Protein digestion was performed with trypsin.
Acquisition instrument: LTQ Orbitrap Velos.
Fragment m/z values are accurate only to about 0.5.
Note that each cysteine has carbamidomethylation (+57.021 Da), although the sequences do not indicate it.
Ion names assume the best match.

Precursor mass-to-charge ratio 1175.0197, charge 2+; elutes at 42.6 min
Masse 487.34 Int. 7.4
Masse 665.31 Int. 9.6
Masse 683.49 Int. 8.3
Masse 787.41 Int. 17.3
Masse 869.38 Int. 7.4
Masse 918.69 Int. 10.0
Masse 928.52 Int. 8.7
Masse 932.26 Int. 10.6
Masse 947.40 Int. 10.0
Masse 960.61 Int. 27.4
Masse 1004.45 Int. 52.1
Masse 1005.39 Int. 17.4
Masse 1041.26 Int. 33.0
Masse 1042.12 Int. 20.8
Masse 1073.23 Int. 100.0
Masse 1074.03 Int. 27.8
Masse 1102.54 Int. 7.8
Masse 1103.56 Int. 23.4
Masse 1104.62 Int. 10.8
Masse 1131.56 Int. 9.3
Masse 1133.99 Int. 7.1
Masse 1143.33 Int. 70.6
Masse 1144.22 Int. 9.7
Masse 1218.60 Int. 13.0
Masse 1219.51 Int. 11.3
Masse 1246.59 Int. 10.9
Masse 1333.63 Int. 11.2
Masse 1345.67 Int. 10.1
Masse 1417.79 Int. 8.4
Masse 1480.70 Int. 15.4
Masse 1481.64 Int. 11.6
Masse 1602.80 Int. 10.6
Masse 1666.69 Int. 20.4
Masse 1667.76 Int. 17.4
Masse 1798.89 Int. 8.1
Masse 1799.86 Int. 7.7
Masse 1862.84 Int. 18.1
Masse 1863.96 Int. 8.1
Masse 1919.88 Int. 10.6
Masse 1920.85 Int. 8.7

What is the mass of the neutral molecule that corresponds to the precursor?
That works out to 2348.025 Da: (m/z − 1.00728) × 2.

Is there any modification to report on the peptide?
Yes. The peptide carries the following: oxidation on M10.

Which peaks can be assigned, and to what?
y8 at 787.41, y9 at 947.40, y10 at 1004.45, y11 at 1103.56, y12 at 1218.60, y13 at 1333.63, y14 at 1480.70, y15 at 1666.69, y17(2+) at 932.26, y18 at 1919.88, y18(2+) at 960.61, y21(2+) at 1073.23, b8 at 683.49, b9 at 869.38, b11 at 1131.56, b12 at 1246.59, b13 at 1345.67, b8-H2O at 665.31, y17 or b19 at 1862.84, y10+i at 1005.39, y11+i at 1104.62, y12+i at 1219.51, y14+i at 1481.64, y15+i at 1667.76, y18+i at 1920.85

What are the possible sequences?
FGPGAGPVWM(+15.99)DDVGCGGGEQALR - very strong

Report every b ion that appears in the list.
b8, b9, b11, b12 and b13.

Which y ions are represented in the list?
y8, y9, y10, y11, y12, y13, y14, y15, y17, y18 and y21.